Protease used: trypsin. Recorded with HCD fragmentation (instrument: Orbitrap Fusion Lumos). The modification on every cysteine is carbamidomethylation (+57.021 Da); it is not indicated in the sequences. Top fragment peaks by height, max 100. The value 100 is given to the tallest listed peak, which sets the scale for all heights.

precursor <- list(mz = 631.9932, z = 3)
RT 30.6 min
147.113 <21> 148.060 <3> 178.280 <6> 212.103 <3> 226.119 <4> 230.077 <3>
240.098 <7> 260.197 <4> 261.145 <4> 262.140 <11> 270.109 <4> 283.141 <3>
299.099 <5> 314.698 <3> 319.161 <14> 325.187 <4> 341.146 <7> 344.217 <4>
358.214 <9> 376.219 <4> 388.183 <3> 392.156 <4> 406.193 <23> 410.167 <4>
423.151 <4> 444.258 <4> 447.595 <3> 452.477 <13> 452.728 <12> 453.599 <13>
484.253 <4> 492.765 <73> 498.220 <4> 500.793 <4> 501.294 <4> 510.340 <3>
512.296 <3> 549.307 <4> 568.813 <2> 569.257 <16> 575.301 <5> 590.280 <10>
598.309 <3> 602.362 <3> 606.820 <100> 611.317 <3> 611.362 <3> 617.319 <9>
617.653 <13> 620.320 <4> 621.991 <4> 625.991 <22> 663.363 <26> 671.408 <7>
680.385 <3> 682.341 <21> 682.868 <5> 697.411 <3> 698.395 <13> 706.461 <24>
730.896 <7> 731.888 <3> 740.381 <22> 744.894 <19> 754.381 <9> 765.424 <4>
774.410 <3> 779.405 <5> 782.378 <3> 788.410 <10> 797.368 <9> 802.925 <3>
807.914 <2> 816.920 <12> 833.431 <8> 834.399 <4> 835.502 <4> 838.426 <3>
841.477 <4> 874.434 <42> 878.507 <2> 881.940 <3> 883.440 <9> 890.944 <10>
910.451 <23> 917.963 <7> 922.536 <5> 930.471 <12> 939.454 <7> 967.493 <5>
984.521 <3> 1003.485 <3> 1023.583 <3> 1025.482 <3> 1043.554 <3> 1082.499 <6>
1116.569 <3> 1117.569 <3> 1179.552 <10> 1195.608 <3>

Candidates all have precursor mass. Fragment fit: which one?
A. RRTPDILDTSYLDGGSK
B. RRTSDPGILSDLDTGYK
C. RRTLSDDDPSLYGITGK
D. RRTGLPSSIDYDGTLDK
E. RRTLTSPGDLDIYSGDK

Best fit: E
The counts of b and y ions that match are 2 for A, 4 for B, 3 for C, 5 for D and 23 for E.

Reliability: near certain, 99%
What each peak is:
  147.113 y1
  262.140 y2
  270.109 internal PGD
  314.698 b5^2
  319.161 y3
  358.214 b6^2
  388.183 y4-H2O
  406.193 y4
  423.151 internal YSGD
  484.253 b9-NH3^2
  492.765 b9^2
  498.220 internal PGDLD
  549.307 b10^2
  569.257 y5
  590.280 y11^2
  598.309 b11-NH3^2
  606.820 b11^2
  611.362 b5-NH3
  625.991 precursor-H2O^3
  663.363 b12^2
  682.341 y6
  697.411 b6-H2O
  698.395 b6-NH3
  744.894 b13^2
  779.405 b14-H2O^2
  782.378 y15-H2O^2
  788.410 b14^2
  797.368 y7
  807.914 b15-H2O^2
  816.920 b15^2
  874.434 b16^2
  910.451 y8
  967.493 b9-NH3
  984.521 b9
  1025.482 y9
  1082.499 y10
  1179.552 y11
  1195.608 b11-NH3